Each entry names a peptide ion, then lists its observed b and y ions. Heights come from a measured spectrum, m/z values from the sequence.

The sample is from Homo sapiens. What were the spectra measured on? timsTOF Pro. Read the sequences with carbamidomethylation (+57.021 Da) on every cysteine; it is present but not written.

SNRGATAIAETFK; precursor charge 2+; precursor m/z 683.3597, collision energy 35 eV
294.181 / 79 <y2>, 358.183 / 64 <b3>, 415.205 / 76 <b4>
486.242 / 100 <b5>, 708.393 / 68 <y6>, 771.411 / 39 <b8>
779.430 / 49 <y7>, 880.477 / 32 <y8>

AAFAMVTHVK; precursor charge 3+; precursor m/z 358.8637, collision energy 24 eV
290.150 / 56 <b3>, 361.187 / 100 <b4>, 383.240 / 69 <y3>
393.221 / 69 <y7++>, 484.288 / 94 <y4>, 583.356 / 69 <y5>
714.397 / 74 <y6>, 785.434 / 9 <y7>

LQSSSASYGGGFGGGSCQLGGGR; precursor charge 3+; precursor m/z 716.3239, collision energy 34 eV
346.183 / 30 <y4>, 459.267 / 56 <y5>, 474.719 / 100 <y10++>
503.230 / 72 <y11++>, 587.326 / 39 <y6>, 661.315 / 32 <b7>
747.357 / 70 <y7>, 834.389 / 70 <y8>, 891.410 / 37 <y9>
948.432 / 32 <y10>, 1323.586 / 47 <y15>

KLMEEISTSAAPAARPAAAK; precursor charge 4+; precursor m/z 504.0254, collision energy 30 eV
242.186 / 41 <b2>, 373.227 / 18 <b3>, 426.756 / 64 <y9++>
457.277 / 45 <y5>, 462.275 / 65 <y10++>, 497.793 / 100 <y11++>
502.269 / 73 <b4>, 541.309 / 56 <y12++>, 613.378 / 37 <y6>
631.312 / 96 <b5>, 635.349 / 46 <y14++>, 684.415 / 30 <y7>
744.396 / 35 <b6>, 755.452 / 28 <y8>, 831.428 / 54 <b7>
852.505 / 87 <y9>, 923.542 / 21 <y10>, 932.476 / 15 <b8>
994.579 / 52 <y11>, 1081.611 / 30 <y12>

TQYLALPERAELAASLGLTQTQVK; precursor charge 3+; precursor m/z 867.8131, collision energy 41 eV
230.114 / 78 <b2>, 393.177 / 100 <b3>, 577.298 / 33 <b5>
603.346 / 31 <y5>, 690.382 / 41 <b6>, 704.394 / 38 <y6>
728.893 / 51 <b13++>, 874.499 / 41 <y8>, 956.529 / 26 <y18++>
1048.589 / 70 <y20++>, 1145.652 / 39 <y11>

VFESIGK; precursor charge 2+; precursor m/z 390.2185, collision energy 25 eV
247.144 / 37 <b2>, 317.218 / 32 <y3>, 404.250 / 62 <y4>
533.293 / 100 <y5>, 576.303 / 18 <b5>, 633.324 / 32 <b6>
680.361 / 58 <y6>

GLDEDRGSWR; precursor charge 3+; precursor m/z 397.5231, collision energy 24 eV
388.694 / 34 <y6++>, 448.230 / 26 <y3>, 453.215 / 100 <y7++>
505.252 / 28 <y4>, 510.728 / 52 <y8++>, 686.310 / 20 <b6>
743.332 / 22 <b7>, 776.380 / 31 <y6>

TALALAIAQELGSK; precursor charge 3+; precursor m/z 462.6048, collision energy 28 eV
234.145 / 36 <y2>, 286.176 / 28 <b3>, 291.166 / 61 <y3>
357.213 / 76 <b4>, 366.698 / 68 <y7++>, 404.250 / 65 <y4>
470.297 / 25 <b5>, 515.301 / 38 <y10++>, 533.293 / 62 <y5>
541.334 / 18 <b6>, 654.419 / 23 <b7>, 661.352 / 23 <y6>
725.456 / 34 <b8>, 732.389 / 100 <y7>, 845.473 / 28 <y8>
916.510 / 44 <y9>, 1100.631 / 11 <y11>

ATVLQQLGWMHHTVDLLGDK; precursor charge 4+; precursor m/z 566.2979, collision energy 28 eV
262.140 / 26 <y2>, 272.160 / 50 <b3>, 319.161 / 46 <y3>
385.245 / 25 <b4>, 432.245 / 17 <y4>, 499.269 / 46 <y9++>
513.303 / 20 <b5>, 545.329 / 33 <y5>, 567.799 / 43 <y10++>
633.319 / 32 <y11++>, 633.327 / 33 <b11++>, 641.362 / 19 <b6>
660.356 / 28 <y6>, 726.359 / 13 <y12++>, 754.869 / 40 <y13++>
759.425 / 23 <y7>, 811.411 / 70 <y14++>, 859.428 / 22 <b15++>
860.472 / 30 <y8>, 875.441 / 100 <y15++>, 939.470 / 36 <y16++>
996.012 / 57 <y17++>, 997.531 / 20 <y9>, 997.547 / 47 <b9>
1134.590 / 18 <y10>, 1265.646 / 23 <b11>

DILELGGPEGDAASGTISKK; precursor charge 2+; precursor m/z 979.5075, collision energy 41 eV
342.202 / 50 <b3>, 362.240 / 50 <y3>, 471.245 / 100 <b4>
475.324 / 47 <y4>, 584.329 / 13 <b5>, 633.393 / 35 <y6>
698.372 / 29 <b7>, 720.425 / 81 <y7>, 791.462 / 12 <y8>
862.499 / 38 <y9>, 977.526 / 25 <y10>, 981.489 / 43 <b10>
1260.643 / 33 <y13>, 1374.686 / 29 <y15>

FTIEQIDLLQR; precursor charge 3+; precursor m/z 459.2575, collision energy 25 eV
416.262 / 96 <y3>, 491.250 / 65 <b4>, 529.346 / 57 <y4>
644.373 / 36 <y5>, 757.457 / 100 <y6>

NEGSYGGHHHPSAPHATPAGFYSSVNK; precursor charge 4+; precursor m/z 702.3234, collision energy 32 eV
301.114 / 71 <b3>, 535.269 / 100 <y10++>, 869.377 / 54 <b17++>
901.441 / 59 <y8>, 1069.531 / 28 <y10>, 1170.579 / 34 <y11>